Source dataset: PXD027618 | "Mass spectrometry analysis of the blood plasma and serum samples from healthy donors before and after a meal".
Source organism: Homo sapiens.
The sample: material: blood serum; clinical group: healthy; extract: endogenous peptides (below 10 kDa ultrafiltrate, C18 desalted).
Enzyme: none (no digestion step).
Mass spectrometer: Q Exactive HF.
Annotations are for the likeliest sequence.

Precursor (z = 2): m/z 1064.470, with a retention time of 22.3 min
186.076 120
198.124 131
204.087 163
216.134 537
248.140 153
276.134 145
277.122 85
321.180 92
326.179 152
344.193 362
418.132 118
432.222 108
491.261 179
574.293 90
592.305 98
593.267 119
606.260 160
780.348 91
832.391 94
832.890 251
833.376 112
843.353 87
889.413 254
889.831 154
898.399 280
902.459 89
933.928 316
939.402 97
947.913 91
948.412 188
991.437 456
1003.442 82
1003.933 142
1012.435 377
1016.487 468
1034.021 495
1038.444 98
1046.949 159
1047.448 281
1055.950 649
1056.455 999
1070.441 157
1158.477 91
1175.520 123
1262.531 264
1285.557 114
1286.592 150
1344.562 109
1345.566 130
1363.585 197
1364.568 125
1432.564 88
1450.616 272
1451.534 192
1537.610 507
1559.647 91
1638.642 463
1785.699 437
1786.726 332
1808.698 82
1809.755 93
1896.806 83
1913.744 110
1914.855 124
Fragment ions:
- p-NH3++ isotope, 1056.46
- p-NH3++, 1055.95
- b15-NH3++, 889.41
- b5, 606.26
- b9, 1070.44
- y5, 593.27
- b11, 1285.56
- b14++, 832.39
- y7, 843.35
Suggested sequence: YNRGDSTFESKSYKMADE, 90%
Chemical formula: C90H134N24O34S; Calculated mass: 2126.9215 Da; Matched intensity: 20%; Bonds covered: 5 of 17; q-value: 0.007; Order not shown by the fragments: Y1-D5, S6-E9, S10-K11, S12-Y13, M15-E18